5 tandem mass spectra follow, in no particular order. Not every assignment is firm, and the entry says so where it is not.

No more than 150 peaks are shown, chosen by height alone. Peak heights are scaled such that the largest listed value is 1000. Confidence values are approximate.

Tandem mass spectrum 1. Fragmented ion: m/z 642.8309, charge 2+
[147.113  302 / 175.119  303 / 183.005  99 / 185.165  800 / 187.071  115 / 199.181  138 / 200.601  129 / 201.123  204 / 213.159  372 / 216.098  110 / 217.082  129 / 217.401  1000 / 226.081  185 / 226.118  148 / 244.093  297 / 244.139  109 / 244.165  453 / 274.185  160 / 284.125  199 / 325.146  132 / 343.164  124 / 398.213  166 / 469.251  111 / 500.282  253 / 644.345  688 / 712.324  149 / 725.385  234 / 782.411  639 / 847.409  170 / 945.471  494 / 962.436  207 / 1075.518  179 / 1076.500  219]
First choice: unassigned
Precursor neutral mass: 1283.647 Da

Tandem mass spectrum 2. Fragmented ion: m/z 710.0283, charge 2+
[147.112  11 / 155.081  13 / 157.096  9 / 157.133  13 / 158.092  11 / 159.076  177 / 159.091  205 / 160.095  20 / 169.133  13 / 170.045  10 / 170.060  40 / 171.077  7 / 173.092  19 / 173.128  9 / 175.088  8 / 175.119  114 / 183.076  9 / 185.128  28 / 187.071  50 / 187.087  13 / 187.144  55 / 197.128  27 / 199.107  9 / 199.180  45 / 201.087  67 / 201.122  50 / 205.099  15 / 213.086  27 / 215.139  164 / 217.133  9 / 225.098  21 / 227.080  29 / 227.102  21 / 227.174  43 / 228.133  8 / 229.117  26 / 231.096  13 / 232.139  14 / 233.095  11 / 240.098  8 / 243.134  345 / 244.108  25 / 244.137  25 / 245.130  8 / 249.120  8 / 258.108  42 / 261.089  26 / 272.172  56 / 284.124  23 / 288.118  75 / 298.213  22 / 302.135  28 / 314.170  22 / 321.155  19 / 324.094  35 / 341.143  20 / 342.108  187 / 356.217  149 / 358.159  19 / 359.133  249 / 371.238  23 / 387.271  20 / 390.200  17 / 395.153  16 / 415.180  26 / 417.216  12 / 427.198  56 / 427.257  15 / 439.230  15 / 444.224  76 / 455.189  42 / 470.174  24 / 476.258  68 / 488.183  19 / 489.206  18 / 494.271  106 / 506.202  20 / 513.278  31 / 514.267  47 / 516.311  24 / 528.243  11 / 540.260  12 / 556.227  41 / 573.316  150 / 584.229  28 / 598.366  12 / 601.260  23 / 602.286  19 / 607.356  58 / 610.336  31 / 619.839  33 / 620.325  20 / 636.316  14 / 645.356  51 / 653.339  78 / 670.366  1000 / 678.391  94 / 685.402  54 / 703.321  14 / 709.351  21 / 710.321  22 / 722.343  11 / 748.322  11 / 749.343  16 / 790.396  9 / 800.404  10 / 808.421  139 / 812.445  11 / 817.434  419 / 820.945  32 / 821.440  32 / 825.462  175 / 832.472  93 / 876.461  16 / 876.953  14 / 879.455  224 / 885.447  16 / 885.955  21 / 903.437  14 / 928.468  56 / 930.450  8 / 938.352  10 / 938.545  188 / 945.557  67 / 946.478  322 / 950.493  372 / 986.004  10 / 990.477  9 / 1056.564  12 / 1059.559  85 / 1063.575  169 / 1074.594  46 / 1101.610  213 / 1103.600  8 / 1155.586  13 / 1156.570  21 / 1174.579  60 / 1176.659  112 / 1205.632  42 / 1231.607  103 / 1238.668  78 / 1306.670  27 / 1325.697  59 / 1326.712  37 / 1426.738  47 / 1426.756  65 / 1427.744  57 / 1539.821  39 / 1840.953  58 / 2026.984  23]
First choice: unassigned
Precursor neutral mass: 1418.042 Da

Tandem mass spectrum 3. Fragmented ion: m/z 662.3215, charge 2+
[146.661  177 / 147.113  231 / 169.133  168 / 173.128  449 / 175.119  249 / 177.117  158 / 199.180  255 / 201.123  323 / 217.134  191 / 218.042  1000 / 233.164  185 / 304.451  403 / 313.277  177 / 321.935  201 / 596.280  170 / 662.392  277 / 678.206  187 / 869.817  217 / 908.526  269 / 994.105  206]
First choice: no reliable match
Precursor neutral mass: 1322.628 Da

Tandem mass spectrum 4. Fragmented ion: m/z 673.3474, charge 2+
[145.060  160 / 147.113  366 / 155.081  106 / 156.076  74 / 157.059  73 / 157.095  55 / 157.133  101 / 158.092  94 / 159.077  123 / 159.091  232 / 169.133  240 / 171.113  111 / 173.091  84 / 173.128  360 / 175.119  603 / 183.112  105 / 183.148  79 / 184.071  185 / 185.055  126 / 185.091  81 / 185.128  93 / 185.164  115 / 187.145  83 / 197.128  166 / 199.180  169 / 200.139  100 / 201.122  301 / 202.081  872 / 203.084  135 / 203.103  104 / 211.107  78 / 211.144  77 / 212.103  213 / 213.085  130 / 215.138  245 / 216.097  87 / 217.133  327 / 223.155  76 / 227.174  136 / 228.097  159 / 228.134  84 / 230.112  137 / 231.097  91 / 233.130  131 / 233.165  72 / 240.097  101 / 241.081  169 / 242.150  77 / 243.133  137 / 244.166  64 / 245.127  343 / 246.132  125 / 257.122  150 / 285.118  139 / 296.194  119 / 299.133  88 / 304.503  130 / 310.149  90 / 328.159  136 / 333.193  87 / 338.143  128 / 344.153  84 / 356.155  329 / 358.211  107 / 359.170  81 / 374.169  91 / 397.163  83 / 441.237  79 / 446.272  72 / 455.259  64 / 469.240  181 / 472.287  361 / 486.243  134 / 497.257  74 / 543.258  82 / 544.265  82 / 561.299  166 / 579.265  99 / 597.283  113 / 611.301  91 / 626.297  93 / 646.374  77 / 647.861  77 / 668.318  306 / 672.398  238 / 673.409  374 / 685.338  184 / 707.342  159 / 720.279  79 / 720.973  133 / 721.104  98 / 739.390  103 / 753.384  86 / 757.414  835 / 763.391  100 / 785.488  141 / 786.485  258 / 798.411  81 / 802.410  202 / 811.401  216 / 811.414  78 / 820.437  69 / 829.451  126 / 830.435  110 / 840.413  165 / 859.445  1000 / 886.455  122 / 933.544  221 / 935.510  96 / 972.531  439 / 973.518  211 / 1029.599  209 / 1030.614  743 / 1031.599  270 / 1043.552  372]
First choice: not identified
Precursor neutral mass: 1344.680 Da

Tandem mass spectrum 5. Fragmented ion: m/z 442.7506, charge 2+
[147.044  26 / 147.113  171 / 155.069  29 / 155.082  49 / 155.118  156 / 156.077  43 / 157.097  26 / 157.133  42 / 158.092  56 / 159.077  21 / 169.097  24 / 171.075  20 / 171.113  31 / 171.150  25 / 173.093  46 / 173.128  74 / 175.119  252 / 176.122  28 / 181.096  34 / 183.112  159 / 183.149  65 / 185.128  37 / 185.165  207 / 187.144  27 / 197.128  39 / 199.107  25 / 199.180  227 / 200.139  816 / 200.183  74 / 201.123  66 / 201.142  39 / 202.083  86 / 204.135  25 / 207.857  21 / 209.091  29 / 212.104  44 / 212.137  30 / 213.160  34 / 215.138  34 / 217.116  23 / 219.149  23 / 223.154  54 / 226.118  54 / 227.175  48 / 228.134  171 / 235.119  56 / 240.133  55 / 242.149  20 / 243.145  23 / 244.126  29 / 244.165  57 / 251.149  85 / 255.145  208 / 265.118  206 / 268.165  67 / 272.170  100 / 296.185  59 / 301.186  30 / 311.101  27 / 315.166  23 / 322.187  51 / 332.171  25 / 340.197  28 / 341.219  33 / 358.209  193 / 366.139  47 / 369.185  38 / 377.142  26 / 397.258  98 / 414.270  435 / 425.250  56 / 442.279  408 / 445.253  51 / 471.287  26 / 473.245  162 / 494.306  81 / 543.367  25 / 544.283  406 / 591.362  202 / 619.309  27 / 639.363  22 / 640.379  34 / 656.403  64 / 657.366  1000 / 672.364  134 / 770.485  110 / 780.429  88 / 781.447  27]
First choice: NILASNPR [0.65]
Precursor neutral mass: 883.487 Da
Peak assignments: 157.133 internal LA-28, 158.092 y1-17, 159.077 internal AS, 175.119 y1, 176.122 y1 13C, 185.128 internal LA, 199.180 internal IL-28, 200.139 a2, 200.183 internal IL-28 13C, 201.142 a2 13C, 202.083 internal SN, 212.104 internal NP, 227.175 internal IL, 228.134 b2, 255.145 y2-17, 272.170 y2, 341.219 b3, 369.185 y3-17, 473.245 y4, 544.283 y5, 657.366 y6

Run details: The sample was taken from Homo sapiens. Protease: trypsin. Spectra from Q Exactive HF. Charge deconvolution was applied to those fragments whose charge was readable.